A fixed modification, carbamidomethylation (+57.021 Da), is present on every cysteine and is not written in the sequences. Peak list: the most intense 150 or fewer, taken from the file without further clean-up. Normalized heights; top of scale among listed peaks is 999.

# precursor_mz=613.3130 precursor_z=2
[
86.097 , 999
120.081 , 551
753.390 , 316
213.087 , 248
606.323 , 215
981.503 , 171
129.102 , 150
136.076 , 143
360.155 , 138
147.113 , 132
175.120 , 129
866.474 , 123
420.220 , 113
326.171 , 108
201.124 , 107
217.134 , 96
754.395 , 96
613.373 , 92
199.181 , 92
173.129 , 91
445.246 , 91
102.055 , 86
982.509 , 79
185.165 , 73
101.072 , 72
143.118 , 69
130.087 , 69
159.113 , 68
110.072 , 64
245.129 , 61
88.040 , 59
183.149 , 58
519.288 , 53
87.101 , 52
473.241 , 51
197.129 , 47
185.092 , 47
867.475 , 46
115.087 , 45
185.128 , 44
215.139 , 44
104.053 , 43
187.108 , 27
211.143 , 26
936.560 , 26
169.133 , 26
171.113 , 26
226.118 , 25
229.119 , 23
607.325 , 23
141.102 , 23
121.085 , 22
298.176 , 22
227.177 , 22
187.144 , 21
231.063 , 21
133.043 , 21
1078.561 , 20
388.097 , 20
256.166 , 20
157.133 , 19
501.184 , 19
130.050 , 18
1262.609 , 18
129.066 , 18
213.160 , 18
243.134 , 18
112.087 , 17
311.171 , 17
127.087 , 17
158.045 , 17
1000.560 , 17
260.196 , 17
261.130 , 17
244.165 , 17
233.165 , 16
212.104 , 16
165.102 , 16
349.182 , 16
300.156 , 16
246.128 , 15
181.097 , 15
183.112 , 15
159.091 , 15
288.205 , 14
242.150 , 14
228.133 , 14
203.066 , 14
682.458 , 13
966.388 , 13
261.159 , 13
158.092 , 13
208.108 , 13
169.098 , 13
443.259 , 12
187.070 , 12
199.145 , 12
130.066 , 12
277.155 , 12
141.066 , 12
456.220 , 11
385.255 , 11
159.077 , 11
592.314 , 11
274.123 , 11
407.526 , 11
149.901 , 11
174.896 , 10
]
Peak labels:
y1: 175.120
y3: 349.182
y4: 420.220
y5: 519.288
y6: 606.323
y7: 753.390
y8: 866.474
y9: 981.503
y10: 1078.561
b2: 245.129
b3: 360.155
b4: 473.241
y1-17: 158.092
a2: 217.134
a4: 445.246
int AS-18: 141.066
int VA-28: 143.118
int AS: 159.077
int SV-28: 159.113
int SV-18: 169.098
int VA: 171.113
int PD-28: 185.092
int SV: 187.108
int DI-28: 201.124
int PD: 213.087
int DI: 229.119
int IF-28: 233.165
int IF: 261.159
int PDI: 326.171
imm. L/I: 86.097
imm. D: 88.040
imm. R-17: 112.087
imm. F: 120.081
imm. L/I+i: 87.101
imm. F+i: 121.085
y6+i: 607.325
y7+i: 754.395
y8+i: 867.475
y9+i: 982.509
Proposed peptides:
* FPDIFSVASSR: very high
Chemical formula: C56H84N14O17; Calculated monoisotopic mass: 1224.6139 Da; Precursor error: -2.0 ppm; Share of listed intensity explained: 66%; Backbone bonds with an ion: 9 of 10; Order not shown by the fragments: none

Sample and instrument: Sample source (organism): Homo sapiens. Sample conditions: material: cell line; strain: OVCAR3. Proteins were proteolysed with trypsin. Fragmented using HCD.